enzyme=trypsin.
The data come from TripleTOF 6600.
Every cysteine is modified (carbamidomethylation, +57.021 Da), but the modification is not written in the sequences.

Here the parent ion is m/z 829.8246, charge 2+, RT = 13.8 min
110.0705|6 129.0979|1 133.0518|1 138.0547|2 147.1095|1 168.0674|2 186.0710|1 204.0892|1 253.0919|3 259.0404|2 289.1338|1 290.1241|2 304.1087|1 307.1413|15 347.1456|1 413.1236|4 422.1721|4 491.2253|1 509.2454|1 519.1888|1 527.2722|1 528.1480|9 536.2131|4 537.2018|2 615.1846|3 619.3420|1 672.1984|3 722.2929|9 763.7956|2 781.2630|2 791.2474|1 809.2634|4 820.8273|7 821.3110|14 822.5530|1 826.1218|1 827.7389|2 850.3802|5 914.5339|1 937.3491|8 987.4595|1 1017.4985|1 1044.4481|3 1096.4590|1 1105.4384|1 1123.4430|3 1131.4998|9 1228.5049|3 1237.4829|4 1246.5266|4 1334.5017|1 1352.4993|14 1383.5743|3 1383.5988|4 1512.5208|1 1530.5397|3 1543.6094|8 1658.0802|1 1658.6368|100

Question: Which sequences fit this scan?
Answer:
- DCHDSGHKWNDCK (near certain)

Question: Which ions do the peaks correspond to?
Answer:
precursor+: 1658.6368
y2+: 307.1413
b11+: 1352.4993
precursor-NH3++: 821.3110
y9+: 1131.4998
y5+: 722.2929
b4+: 528.1480
b8+: 937.3491
y12+: 1543.6094
precursor-H2O++: 820.8273
imm. H: 110.0705
y6+: 850.3802
y3+: 422.1721
b7+: 809.2634
b10+: 1237.4829
y4+: 536.2131
b3+: 413.1236
y10+: 1246.5266
b9+: 1123.4430
y8+: 1044.4481
y11+: 1383.5743
y10-H2O+: 1228.5049
b6+: 672.1984
internal HD: 253.0919
b5+: 615.1846
y12-NH3++: 763.7956
a7+: 781.2630
b7-H2O+: 791.2474
b9-H2O+: 1105.4384
b12+: 1512.5208
y7+: 987.4595
y4-NH3+: 519.1888
y2-H2O+: 289.1338
b11-H2O+: 1334.5017